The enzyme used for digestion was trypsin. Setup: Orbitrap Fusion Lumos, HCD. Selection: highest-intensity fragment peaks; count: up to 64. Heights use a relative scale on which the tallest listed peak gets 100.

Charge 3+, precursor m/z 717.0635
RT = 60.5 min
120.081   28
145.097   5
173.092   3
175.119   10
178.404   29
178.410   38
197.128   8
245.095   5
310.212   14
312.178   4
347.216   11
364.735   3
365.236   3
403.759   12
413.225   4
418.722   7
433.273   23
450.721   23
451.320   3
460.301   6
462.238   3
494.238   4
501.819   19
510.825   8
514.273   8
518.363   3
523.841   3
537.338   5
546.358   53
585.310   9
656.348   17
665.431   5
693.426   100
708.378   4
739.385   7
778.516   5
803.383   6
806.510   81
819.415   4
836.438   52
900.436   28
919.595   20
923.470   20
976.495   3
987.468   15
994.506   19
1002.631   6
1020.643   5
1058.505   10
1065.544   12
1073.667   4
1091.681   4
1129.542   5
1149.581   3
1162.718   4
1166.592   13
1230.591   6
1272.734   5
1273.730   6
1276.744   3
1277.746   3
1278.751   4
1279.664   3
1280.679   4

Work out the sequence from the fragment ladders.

A neutral mass of 2148.169 Da follows from the precursor at m/z 717.0635 with charge 3+.

y ions: C-terminus first, starting mass water plus a proton (19.018):
y1 175.119: +156.101 = R
y2 312.178: +137.059 = H
y3 413.225: +101.047 = T
y4 514.273: +101.048 = T
y5 585.310: +71.037 = A
y6 656.348: +71.038 = A
y7 803.383: +147.035 = M(+15.99)
y8 900.436: +97.053 = P
y9 987.468: +87.032 = S
y10 1058.505: +71.037 = A
y11 1129.542: +71.037 = A
y12 1230.591: +101.049 = T
Delta (MH+ - last y): 918.58 = residues left unassigned

b ladder, read from the N-terminal end, beginning with a proton (1.007):
b1 433.273: +432.266 = Q with the terminal +304.21
b2 546.358: +113.085 = L/I
b3 693.426: +147.068 = F
b4 806.510: +113.084 = L/I
b5 919.595: +113.085 = L/I
b6 1020.643: +101.048 = T
b7 1091.681: +71.038 = A
b8 1162.718: +71.037 = A

Record: peptide (tmtpro)-QLFLLTAASPM(ox)AATTHR, matched; mass 2148.169 Da, calculated. The mass differences alone cannot distinguish L from I.

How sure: 99%
Explained peaks: {"F immonium": 120.081, "int TA-CO": 145.097, "int TA": 173.092, "y1": 175.119, "int PM(ox)": 245.095, "y2": 312.178, "y3": 413.225, "y8-CH4SO++": 418.722, "b1": 433.273, "y8++": 450.721, "y9-CH4SO++": 462.238, "y9++": 494.238, "y4": 514.273, "a2": 518.363, "b2": 546.358, "y5": 585.310, "y6": 656.348, "a3": 665.431, "b3": 693.426, "y7-CH4SO": 739.385, "a4": 778.516, "y7": 803.383, "b4": 806.510, "y8-CH4SO": 836.438, "y8": 900.436, "b5": 919.595, "y9-CH4SO": 923.470, "y9": 987.468, "y10-CH4SO": 994.506, "b6-H2O": 1002.631, "b6": 1020.643, "y10": 1058.505, "y11-CH4SO": 1065.544, "b7-H2O": 1073.667, "b7": 1091.681, "y11": 1129.542, "b8": 1162.718, "y12-CH4SO": 1166.592, "y12": 1230.591}